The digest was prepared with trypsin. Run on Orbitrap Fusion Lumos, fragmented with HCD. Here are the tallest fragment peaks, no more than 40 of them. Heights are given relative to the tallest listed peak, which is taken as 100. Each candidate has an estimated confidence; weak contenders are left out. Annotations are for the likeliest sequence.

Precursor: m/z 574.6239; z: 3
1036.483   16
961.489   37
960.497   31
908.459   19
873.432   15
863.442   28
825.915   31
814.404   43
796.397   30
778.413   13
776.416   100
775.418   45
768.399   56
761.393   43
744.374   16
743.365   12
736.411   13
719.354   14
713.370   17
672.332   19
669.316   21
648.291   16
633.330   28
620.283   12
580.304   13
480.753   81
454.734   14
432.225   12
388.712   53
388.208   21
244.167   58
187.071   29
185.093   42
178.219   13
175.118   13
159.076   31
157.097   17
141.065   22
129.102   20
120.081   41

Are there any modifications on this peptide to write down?
Yes. Mods: oxidation on M11.

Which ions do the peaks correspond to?
120.081 imm F, 129.102 y1-H2O, 159.076 a2, 187.071 b2, 244.167 y2, 454.734 y7++, 633.330 y5, 713.370 b7, 743.365 y6-H2O, 744.374 y6-NH3, 761.393 y6, 768.399 y13++, 796.397 b8-H2O, 814.404 b8, 825.915 y14++, 908.459 y7, 961.489 b9

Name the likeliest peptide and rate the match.
ADAVREATFQM[+15.9949]ELPK
How sure: confident

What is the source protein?
Inter-alpha-trypsin inhibitor heavy chain H4 (ITIH4, Q3T052, Bos taurus), residues 62 to 76.

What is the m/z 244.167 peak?
Peak at m/z 244.167, assigned y2: the last 2 residues (PK), charge 1+.

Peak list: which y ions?
y2, y5, y6, y7, y13 and y14.